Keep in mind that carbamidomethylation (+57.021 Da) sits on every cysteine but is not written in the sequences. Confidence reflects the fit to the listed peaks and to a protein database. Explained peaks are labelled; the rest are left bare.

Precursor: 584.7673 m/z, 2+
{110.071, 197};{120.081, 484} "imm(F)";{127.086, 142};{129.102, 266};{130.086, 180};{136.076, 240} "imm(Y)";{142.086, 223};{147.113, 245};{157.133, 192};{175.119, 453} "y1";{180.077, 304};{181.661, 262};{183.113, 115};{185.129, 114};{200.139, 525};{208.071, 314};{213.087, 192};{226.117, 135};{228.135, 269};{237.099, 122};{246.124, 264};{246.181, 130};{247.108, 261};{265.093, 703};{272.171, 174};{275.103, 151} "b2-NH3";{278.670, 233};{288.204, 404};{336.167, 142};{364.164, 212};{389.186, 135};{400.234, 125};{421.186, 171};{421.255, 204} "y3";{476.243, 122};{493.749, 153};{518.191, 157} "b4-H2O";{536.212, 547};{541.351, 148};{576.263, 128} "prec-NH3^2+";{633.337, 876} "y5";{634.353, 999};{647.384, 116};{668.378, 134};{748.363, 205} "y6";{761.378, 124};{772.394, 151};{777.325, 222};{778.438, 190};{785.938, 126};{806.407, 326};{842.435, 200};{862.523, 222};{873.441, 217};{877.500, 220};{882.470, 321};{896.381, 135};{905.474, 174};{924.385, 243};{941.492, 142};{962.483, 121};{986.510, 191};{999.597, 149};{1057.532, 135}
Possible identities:
1. QYEDPDVFR - confident, 98%
Monoisotopic mass: 1167.5197 Da
Error: +0.3 ppm
Share of listed intensity explained: 19%
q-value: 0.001
Protein match: Beta-dihydromenaquinone-9 omega-hydroxylase (cyp128, P9WPN7)
Location: 409-417
Protein's organism: Mycobacterium tuberculosis
Order not fixed by the main ion series: Q1-E3, P5-D6, V7-F8

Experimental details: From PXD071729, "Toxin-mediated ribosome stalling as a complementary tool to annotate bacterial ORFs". This one is from Mycobacterium tuberculosis H37Rv. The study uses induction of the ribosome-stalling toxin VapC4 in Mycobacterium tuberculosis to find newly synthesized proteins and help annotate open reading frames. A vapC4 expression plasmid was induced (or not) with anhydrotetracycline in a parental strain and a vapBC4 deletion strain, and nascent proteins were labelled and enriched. Proteolysis was carried out with trypsin. MS/MS acquired on Orbitrap Eclipse.